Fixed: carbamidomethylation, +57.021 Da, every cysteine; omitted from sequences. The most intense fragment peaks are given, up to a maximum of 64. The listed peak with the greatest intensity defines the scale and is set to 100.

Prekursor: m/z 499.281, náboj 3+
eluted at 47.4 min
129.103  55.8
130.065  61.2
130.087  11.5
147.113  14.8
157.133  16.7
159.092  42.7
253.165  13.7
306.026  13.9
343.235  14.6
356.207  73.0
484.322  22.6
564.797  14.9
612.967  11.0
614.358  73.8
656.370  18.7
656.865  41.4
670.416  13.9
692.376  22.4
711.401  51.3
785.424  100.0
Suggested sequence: LRITWDPPSSPVK
Match probability: 99%
Also possible: nothing close
Bond coverage: 6 of 12; Protein: Collagen alpha-1(XIV) chain (COL14A1, Q05707); Location: 845-857; Precursor neutral mass: 1494.821 Da; Order taken from the database: L1-T4, P8-S10, P11-V12
Assigned peaks:
- b6, 785.424
- y6, 614.358
- y7++, 356.207
- y1-H2O, 129.103
- y7, 711.401
- imm. W, 159.092
- b4, 484.322
- y1, 147.113
- y3, 343.235
- b5, 670.416
- b2-NH3, 253.165
- y1-NH3, 130.087

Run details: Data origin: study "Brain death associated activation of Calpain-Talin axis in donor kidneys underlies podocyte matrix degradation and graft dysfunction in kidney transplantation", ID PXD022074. Sampled organism(s): Homo sapiens. Sample conditions: run type: fraction series; material: kidney cortex biopsy, pooled; fraction: gel slice 03. Cleaved with trypsin. Acquisition instrument: Q Exactive HF.